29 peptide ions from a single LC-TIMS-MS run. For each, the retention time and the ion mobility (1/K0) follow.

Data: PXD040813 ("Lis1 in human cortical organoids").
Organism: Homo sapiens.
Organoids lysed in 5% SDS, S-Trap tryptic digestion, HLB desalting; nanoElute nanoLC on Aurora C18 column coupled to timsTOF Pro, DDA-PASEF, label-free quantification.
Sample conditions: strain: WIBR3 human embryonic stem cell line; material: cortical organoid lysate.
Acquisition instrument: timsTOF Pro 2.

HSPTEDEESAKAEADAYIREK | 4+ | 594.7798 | 33.1 min | 0.859
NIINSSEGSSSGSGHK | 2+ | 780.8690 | 7.6 min | 1.020
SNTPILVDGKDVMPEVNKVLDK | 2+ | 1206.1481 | 60.0 min | 1.281
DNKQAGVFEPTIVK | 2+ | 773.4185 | 39.5 min | 0.982
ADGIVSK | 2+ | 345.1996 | 5.0 min | 0.680
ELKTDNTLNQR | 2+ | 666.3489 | 10.5 min | 0.929
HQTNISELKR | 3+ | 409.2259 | 7.6 min | 0.704
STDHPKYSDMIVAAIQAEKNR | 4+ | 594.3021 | 56.1 min | 0.864
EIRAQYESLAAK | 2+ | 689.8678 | 24.6 min | 0.941
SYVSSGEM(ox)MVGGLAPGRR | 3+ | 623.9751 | 44.2 min | 0.905
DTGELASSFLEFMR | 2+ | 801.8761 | 87.6 min | 0.978
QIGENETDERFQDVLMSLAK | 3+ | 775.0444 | 70.9 min | 0.889
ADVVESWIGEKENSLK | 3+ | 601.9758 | 51.5 min | 0.838
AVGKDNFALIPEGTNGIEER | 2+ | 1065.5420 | 50.9 min | 1.159
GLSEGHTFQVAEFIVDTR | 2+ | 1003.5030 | 63.9 min | 1.143
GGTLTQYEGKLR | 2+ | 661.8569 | 25.3 min | 0.969
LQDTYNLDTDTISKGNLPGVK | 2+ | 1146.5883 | 52.0 min | 1.215
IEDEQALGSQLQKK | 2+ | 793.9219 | 24.9 min | 1.016
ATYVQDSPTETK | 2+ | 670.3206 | 15.2 min | 0.946
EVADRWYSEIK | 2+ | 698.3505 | 38.4 min | 0.964
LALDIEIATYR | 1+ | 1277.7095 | 62.9 min | 1.533
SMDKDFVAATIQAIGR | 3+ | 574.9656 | 64.6 min | 0.844
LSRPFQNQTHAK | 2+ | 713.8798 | 7.9 min | 0.956
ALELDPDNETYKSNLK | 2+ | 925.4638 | 38.8 min | 1.122
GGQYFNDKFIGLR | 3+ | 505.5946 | 48.5 min | 0.768
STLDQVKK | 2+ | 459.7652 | 4.6 min | 0.778
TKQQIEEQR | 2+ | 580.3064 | 3.3 min | 0.850
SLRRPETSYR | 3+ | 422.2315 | 8.1 min | 0.754
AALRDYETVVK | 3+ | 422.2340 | 28.6 min | 0.722